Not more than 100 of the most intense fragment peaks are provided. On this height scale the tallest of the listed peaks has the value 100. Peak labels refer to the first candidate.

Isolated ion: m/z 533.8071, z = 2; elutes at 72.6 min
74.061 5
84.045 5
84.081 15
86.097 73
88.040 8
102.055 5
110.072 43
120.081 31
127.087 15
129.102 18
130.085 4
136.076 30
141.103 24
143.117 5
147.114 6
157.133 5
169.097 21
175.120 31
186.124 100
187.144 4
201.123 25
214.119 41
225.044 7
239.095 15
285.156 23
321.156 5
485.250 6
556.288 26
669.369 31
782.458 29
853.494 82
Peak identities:
Imm-K-NH3: 84.081
Imm-L/I: 86.097
Imm-D: 88.040
Imm-H: 110.072
y1-H2O: 129.102
y1-NH3: 130.085
y1: 147.114
a2: 186.124
b2: 214.119
b3: 285.156
y5: 669.369
y6: 782.458
y7: 853.494
Suggested sequence: NVAIVK(+43.01)DHK - 0.70; or none of these - 0.30

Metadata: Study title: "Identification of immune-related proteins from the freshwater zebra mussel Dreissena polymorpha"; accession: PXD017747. The sample originates from Dreissena polymorpha. The peptides result from digestion with trypsin. The instrument in this experiment was Q Exactive HF.